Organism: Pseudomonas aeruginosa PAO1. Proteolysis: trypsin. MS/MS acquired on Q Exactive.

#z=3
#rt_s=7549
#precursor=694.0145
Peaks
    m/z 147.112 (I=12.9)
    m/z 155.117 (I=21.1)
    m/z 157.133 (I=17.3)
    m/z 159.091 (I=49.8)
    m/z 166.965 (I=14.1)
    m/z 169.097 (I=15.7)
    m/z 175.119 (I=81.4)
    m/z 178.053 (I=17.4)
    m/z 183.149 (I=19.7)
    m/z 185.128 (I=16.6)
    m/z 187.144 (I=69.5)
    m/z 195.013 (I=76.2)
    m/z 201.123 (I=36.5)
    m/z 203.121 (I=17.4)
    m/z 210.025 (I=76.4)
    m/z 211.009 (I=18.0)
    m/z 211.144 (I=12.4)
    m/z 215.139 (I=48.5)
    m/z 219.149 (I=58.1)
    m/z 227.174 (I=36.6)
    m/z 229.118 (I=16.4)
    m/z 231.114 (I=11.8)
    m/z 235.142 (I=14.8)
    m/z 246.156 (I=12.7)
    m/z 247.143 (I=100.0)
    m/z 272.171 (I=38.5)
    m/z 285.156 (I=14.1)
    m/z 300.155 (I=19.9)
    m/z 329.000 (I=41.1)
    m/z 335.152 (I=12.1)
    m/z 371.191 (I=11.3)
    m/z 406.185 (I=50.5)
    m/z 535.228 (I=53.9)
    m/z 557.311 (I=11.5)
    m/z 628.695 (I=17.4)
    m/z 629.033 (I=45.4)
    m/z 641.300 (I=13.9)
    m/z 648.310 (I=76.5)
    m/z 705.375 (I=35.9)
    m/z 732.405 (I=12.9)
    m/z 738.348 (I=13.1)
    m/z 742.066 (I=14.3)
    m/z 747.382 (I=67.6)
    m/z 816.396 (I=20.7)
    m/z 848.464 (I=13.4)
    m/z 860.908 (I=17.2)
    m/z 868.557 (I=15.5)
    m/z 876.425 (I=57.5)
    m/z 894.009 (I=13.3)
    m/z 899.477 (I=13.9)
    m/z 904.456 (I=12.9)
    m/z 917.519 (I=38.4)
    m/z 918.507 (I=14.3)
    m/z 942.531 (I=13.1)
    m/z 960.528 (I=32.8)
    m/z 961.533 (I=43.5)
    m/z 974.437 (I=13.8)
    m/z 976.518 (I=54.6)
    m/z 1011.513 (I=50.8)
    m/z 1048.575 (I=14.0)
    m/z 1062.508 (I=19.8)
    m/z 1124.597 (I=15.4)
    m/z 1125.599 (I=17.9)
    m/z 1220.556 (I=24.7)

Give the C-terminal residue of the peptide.
It is arginine (R).

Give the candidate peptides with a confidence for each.
FVIPAGFQGTWEVLEAC[Carbamidomethyl]R
Confidence: firm

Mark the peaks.
b2 247.143; y1 175.119; y5 648.310; y6 747.382; a2 219.149; y7 876.425; y4 535.228; y3 406.185; imm. W 159.091; y10 1220.556; y8 1062.508; y15++ 860.908; b9-H2O 899.477; b7 732.405; y2 335.152

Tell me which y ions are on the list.
y1, y2, y3, y4, y5, y6, y7, y8, y10 and y15.

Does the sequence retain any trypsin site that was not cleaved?
No site was missed.

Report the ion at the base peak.
The peak at m/z 247.143 is assigned to b2, which represents the first 2 residues (FV), charge 1+.